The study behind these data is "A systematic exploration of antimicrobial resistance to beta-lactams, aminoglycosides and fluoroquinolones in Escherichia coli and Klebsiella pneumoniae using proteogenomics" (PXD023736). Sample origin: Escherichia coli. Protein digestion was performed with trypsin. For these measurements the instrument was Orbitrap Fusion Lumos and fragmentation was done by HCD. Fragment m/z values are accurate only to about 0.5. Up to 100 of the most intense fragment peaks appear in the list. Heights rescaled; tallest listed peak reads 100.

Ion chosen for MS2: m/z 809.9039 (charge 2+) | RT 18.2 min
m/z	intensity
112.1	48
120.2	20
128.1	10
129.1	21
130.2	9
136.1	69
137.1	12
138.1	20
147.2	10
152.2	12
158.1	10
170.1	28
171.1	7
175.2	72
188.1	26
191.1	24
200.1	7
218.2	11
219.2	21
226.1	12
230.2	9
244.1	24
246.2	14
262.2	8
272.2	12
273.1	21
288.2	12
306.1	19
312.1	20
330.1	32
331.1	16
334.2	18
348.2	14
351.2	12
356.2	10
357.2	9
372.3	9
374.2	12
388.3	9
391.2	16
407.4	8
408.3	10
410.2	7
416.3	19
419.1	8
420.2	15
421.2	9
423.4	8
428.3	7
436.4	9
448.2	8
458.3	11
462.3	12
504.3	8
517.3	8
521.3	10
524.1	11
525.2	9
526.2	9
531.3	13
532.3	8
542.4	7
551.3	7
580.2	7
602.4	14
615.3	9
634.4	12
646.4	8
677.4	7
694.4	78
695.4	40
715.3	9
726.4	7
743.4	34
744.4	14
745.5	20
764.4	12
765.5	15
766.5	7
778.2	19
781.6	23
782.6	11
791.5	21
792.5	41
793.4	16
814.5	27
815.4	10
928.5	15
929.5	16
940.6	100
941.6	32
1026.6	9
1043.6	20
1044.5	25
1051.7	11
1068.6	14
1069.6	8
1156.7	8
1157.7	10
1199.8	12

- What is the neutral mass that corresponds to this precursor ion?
  From (m/z − 1.00728) × 2 we get 1617.793 Da.

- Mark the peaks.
  175.2 (y1 +R); 288.2 (y2 +I); 416.3 (y3 +K); 531.3 (y4 +D); 602.4 (y5 +A); 715.3 (y6 +L); 940.6 (y8 +PQ); 1068.6 (y9 +Q); 1199.8 (y10 +M); 273.1 (b3 +TGN); 420.2 (b4 +M[Oxidation]); 551.3 (b5 +M); 158.1 (y1-NH3); 1051.7 (y9-NH3); 941.6 (y8 isotope); 1069.6 (y9 isotope)

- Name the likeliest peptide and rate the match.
  TGNM[Oxidation]MQPQLADKIR
Probability: 0.95

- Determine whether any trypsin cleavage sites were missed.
  1 left uncut: after K12.